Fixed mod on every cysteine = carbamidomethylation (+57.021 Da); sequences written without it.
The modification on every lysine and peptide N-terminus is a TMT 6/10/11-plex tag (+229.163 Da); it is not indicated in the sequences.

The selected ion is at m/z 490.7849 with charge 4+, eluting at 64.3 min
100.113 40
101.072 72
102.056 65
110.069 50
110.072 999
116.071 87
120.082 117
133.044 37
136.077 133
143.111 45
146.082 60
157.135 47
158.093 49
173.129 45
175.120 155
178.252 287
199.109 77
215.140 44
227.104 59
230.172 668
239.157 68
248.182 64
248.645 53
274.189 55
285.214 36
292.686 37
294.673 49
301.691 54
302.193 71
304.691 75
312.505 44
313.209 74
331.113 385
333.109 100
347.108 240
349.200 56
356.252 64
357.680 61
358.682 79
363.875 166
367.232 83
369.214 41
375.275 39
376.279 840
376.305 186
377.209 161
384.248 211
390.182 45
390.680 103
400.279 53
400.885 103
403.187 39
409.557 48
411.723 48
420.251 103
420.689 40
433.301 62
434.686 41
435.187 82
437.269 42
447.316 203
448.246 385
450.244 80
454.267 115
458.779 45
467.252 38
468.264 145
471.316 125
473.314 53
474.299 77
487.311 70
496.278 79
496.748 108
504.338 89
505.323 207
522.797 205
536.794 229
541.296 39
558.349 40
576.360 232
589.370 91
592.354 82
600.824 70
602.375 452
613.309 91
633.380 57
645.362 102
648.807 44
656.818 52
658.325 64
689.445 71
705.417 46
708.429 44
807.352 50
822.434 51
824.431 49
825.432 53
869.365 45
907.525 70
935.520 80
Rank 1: RYSEGLHQAIEAK, confident
Mods: only the fixed ones; Elemental formula: C81[13C]8H144N22[15N]2O25; Precursor mass error: +8.2 ppm; Matched intensity: 36%; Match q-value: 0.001; Precursor neutral mass: 1959.110 Da; Order not fixed by the main ion series: R1-G5
Explained peaks: 101.072 imm. Q; 102.056 imm. E; 110.072 imm. H; 136.077 imm. Y; 230.172 whole tag; 376.279 y1; 400.885 b8+++; 411.723 b5++; 447.316 y2; 468.264 b6++; 536.794 b7++; 558.349 y3-H2O; 576.360 y3; 600.824 b8++; 689.445 y4; 822.434 b5; 907.525 a6; 935.520 b6

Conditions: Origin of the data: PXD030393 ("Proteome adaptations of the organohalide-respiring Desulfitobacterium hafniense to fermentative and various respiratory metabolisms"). Sample source (organism): Desulfitobacterium hafniense DCB-2. Conditions of this sample: strain: DCB-2; material: cells; extract: OFF-Gel peptide fraction; fraction: 09. Enzymatic digestion was performed using trypsin. Peptides were fragmented with HCD and the spectra were recorded on Orbitrap Fusion Lumos.